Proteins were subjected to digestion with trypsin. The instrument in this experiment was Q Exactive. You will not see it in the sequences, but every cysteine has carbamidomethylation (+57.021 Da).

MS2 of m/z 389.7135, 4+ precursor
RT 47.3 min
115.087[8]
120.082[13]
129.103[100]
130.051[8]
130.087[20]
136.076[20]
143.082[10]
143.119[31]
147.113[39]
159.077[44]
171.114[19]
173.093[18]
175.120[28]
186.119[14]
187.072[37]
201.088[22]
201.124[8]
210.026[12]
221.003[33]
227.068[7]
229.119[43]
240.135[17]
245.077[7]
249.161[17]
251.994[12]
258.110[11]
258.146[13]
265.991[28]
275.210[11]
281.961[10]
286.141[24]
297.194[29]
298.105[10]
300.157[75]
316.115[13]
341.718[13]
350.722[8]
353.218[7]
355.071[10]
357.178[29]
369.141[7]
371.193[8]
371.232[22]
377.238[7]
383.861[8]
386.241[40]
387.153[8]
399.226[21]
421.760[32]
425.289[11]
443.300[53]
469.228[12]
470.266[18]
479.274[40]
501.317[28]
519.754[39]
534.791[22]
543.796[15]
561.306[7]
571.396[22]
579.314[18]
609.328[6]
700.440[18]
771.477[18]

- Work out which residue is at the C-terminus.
  K (lysine).

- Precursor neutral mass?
  1554.825 Da, found by subtracting 1.00728 from the m/z and multiplying the difference by 4.

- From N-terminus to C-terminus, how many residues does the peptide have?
  15 residues.

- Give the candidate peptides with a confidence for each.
  IDAVAEDAAEKPAKK
How sure: 0.99

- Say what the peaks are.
  129.103 (y1-H2O); 300.157 (b3); 443.300 (y4); 229.119 (b2); 386.241 (y7^2+); 479.274 (y9^2+); 147.113 (y1); 421.760 (y8^2+); 357.178 (int(DAVA)); 297.194 (int(KPA)); 286.141 (int(DAV)); 371.232 (a4); 571.396 (y5); 534.791 (y10-H2O^2+); 399.226 (b4); 130.087 (y1-NH3); 579.314 (y11^2+); 700.440 (y6); 771.477 (y7); 470.266 (b5); 543.796 (y10^2+); 341.718 (y6-H2O^2+); 316.115 (int(AED)); 425.289 (y4-H2O); 258.110 (int(DAA)); 275.210 (y2); 298.105 (int(AED-H2O)); 387.153 (int(AEDA)); 350.722 (y6^2+); 201.124 (a2); 371.193 (int(AVAE)); 377.238 (y7-H2O^2+)

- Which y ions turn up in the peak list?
  y1, y2, y4, y5, y6, y7, y8, y9, y10 and y11.